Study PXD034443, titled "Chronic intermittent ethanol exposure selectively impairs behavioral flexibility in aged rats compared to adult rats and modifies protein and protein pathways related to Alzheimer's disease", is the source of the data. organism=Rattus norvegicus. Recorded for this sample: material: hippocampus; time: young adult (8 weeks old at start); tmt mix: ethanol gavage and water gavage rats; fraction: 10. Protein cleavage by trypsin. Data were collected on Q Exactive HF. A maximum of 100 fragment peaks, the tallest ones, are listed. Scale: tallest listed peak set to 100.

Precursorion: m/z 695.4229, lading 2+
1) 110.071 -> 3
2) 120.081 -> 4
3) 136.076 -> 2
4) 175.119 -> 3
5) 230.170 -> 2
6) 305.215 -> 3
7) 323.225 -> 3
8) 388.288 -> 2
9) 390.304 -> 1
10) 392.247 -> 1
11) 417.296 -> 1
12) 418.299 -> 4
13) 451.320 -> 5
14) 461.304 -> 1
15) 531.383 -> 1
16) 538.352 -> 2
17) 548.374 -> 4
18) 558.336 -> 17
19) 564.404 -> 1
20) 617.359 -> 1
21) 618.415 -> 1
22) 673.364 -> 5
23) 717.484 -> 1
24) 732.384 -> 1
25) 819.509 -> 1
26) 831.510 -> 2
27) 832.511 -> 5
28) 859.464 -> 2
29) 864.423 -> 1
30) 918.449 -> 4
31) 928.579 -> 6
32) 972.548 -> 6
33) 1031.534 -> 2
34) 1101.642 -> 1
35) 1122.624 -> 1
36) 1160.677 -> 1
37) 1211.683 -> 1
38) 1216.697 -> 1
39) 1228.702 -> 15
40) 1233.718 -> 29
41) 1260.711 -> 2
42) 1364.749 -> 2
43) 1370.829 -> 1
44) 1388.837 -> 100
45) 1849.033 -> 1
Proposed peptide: (tmtpro)-ILSVN(deam)GVNLR, 99%
Formula: C55[13C]7H109N15[15N]2O18 | Monoisotopic mass: 1388.8312 Da | Error: +0.0 ppm | Share of listed intensity explained: 19% | Bond coverage: 6 of 9 | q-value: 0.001 | Taxon: Rattus norvegicus | Precursor neutral mass: 1388.831 Da | Stretches of unproven order: G6-L9
Identified fragments:
m/z 175.119: y(1)
m/z 558.336: y(5)
m/z 673.364: y(6)
m/z 859.464: y(8)
m/z 972.548: y(9)
m/z 418.299: b(1)
m/z 531.383: b(2)
m/z 618.415: b(3)
m/z 717.484: b(4)
m/z 832.511: b(5)
m/z 390.304: a(1)
m/z 305.215: cleaved tag